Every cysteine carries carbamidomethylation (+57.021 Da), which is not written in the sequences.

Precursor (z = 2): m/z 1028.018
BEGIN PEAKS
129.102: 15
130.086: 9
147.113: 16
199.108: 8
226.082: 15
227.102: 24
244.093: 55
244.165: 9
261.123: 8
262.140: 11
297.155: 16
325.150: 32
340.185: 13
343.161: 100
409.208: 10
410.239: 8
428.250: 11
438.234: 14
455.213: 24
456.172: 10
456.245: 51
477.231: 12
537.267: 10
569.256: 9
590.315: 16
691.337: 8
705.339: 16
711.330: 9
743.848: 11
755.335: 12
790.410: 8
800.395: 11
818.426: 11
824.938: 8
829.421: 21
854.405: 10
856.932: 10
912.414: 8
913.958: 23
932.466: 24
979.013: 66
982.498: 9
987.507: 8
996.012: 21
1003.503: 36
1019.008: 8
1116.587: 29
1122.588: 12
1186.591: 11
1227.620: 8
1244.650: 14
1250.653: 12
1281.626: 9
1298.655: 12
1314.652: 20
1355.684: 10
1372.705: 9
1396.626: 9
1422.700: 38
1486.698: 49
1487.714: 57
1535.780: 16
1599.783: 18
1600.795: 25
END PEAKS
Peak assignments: 129.102 is y1-H2O | 130.086 is y1-NH3 | 147.113 is y1 | 226.082 is b2-H2O | 244.093 is b2 | 262.140 is y2 | 325.150 is b3-H2O | 343.161 is b3 | 409.208 is y3 | 428.250 is a4 | 438.234 is b4-H2O | 456.245 is b4 | 537.267 is y5 | 691.337 is y7-CH4SO | 743.848 is y15++ | 755.335 is y7 | 790.410 is y8-CH4SO | 800.395 is y16++ | 824.938 is y17-CH4SO++ | 854.405 is y8 | 856.932 is y17++ | 982.498 is y9 | 996.012 is prec-CH4SO++ | 1019.008 is prec-H2O++ | 1122.588 is y11-CH4SO | 1186.591 is y11 | 1250.653 is y13-CH4SO | 1314.652 is y13 | 1422.700 is y15-CH4SO | 1486.698 is y15 | 1487.714 is y15 M+1 | 1535.780 is y16-CH4SO | 1599.783 is y16 | 1600.795 is y16 M+1
Best hit: ENVLIGDGAGFKVAM[+15.9949]GAFDK
P(correct): 99%
Chemical formula: C91H143N23O29S
Explained intensity: 60%
Cleavages seen: 13 of 19
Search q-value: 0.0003
Source protein: Medium-chain specific acyl-CoA dehydrogenase, mitochondrial (ACADM, P11310)
Location: 260-279
Neutral mass: 2054.021 Da
Order not shown by the fragments: E1-N2, G6-D7, G8-A9, G10-F11, A14-M15, G16-A17

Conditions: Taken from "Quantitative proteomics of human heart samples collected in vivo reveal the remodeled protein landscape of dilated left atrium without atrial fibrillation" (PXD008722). Sample origin: Homo sapiens. Recorded for this sample: material: right atrium biopsy; clinical group: mitral valve regurgitation; fraction: 8. The sample was digested using trypsin. Which instrument and fragmentation? Q Exactive and HCD.